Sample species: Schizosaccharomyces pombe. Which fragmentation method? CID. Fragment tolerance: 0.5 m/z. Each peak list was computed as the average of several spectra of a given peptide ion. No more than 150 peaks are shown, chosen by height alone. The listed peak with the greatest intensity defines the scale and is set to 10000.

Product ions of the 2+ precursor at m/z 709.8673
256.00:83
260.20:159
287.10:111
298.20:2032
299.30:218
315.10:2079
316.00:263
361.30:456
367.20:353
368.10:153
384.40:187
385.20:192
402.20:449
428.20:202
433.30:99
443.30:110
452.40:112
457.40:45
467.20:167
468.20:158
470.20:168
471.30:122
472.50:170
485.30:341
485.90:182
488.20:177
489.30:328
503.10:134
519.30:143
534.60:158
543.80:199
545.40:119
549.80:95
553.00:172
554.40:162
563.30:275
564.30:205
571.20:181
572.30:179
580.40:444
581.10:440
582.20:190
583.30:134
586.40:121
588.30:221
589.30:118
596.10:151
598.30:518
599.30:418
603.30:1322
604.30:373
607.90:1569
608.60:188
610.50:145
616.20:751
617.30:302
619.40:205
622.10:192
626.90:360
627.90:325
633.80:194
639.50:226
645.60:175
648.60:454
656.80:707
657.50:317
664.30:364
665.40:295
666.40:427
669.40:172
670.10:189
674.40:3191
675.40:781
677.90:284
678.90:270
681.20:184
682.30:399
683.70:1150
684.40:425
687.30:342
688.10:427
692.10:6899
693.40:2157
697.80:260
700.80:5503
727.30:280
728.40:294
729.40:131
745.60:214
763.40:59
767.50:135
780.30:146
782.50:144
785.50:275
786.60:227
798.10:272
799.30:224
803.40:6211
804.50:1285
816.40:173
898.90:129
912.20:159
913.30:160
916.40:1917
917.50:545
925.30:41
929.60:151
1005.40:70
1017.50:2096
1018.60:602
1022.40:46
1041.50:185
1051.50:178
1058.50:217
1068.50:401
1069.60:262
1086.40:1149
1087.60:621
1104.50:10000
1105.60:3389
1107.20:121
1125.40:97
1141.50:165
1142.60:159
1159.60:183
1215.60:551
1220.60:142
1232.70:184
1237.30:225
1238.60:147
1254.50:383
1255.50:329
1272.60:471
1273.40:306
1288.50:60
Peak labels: 361.30 y3+, 489.30 y4+, 603.30 y5+, 674.40 y6+, 803.40 y7+, 916.40 y8+, 1017.50 y9+, 1104.50 y10+, 315.10 b2+, 616.20 b5+, 1058.50 b9+, 1272.60 b11+, 1215.60 y11-NH3+, 607.90 y11-H2O++, 298.20 b2-NH3+, 485.30 b4-H2O+, 598.30 b5-H2O+, 727.30 b6-H2O+, 1254.50 b11-H2O+, 588.30 a5+, 700.80 precursor-H2O++, 604.30 y5+ isotope, 617.30 b5+ isotope, 675.40 y6+ isotope, 804.50 y7+ isotope, 917.50 y8+ isotope, 1018.60 y9+ isotope, 1105.60 y10+ isotope, 1273.40 b11+ isotope
Peptide call: WQSTIEANQTIK (confidence 0.99)
Elemental formula: C62H99N17O21
Intensity explained: 59%
Bonds covered: 9 of 11
Protein's organism: Schizosaccharomyces pombe
Residues the ladder does not order: W1-Q2, T10-I11